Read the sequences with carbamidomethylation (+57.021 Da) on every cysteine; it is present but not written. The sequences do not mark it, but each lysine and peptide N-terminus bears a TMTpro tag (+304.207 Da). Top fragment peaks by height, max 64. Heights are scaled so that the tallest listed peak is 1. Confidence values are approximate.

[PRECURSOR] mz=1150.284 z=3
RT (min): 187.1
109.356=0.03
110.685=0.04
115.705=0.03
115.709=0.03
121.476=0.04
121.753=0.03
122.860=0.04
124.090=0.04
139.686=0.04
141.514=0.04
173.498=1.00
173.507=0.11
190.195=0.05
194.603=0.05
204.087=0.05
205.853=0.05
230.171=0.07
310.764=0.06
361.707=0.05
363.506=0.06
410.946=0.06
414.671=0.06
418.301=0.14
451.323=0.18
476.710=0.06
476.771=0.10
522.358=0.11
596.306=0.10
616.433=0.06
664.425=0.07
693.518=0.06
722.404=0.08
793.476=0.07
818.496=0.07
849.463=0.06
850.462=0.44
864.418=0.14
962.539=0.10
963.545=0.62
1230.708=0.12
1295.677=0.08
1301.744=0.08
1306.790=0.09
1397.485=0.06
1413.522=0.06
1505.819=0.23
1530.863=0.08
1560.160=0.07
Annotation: 451.323 -> y1 +K, 522.358 -> y2 +A, 793.476 -> y5 +EAA, 1295.677 -> y10, 1505.819 -> y12 +PI, 722.404 -> b5, 850.462 -> b6 +Q, 963.545 -> b7 +L, 1230.708 -> b10 +PGL, 1301.744 -> b11 +A, 596.306 -> int PGLAQE
ID: GTTSAQLPGLAQENATVPIASSQEEAAAK, 0.90
Mods: only the fixed ones
Formula: C135[13C]14H248N36[15N]4O52
Calculated monoisotopic mass: 3447.8342 Da
Intensity explained: 39%
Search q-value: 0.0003
Precursor neutral mass: 3447.830 Da

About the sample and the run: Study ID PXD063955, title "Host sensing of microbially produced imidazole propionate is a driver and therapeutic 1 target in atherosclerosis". The sample was taken from Mus musculus. The proteins were cleaved with trypsin. Which instrument and fragmentation? Orbitrap Fusion and HCD.